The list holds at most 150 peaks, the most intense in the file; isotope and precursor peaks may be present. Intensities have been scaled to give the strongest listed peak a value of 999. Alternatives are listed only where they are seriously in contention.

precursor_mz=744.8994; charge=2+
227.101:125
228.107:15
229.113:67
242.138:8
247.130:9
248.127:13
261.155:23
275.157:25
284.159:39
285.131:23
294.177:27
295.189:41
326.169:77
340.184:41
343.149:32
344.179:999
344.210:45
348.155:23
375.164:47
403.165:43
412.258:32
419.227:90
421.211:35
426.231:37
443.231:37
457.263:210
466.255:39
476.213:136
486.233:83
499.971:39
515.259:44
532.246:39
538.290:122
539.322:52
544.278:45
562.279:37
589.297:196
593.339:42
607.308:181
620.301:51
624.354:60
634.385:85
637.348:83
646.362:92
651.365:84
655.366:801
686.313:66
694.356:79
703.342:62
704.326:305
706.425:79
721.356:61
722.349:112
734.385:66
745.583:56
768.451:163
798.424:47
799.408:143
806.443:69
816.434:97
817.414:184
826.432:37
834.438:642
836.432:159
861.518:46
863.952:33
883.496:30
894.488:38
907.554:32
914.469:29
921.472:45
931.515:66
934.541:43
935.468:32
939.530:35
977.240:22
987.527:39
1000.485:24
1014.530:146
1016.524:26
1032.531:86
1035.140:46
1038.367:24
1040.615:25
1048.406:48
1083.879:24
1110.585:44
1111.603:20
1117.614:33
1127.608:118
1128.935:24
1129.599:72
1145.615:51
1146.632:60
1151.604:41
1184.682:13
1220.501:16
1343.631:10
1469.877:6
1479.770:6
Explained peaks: 227.101 is int(PE) | 228.107 is int(PE) M+1 | 247.130 is y2 | 248.127 is a3 | 326.169 is y3-18 | 340.184 is int(LPE) | 344.179 is y3 | 412.258 is int(ALNL) | 419.227 is int(SFAL) | 426.231 is int(NLPT) | 457.263 is y4 | 476.213 is b5-18 | 538.290 is int(PTLPE) | 589.297 is b6-18 | 607.308 is b6 | 637.348 is y6-18 | 655.366 is y6 | 703.342 is b7-18 | 704.326 is b7-17 | 721.356 is b7 | 768.451 is y7 | 806.443 is a8 | 816.434 is b8-18 | 817.414 is b8-17 | 834.438 is b8 | 914.469 is b9-17 | 1014.530 is b10-18 | 1032.531 is b10 | 1127.608 is b11-18 | 1145.615 is b11
Leading candidate: TSSFALNLPTLPEV (0.90)
Elemental formula: C68H109N15O22
Calculated monoisotopic mass: 1487.7872 Da
Error: -2.0 ppm
From protein: Apolipoprotein B-100 (APOB, P04114)
Location: 3776-3789
Measured neutral mass: 1487.784 Da

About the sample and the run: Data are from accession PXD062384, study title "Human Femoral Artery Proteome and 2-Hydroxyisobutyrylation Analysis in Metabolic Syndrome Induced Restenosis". Organism: Homo sapiens. The proteins had been digested by trypsin. The peptides were measured on timsTOF Pro. Fragment m/z values are singly charged equivalents where a charge could be assigned, and as recorded otherwise.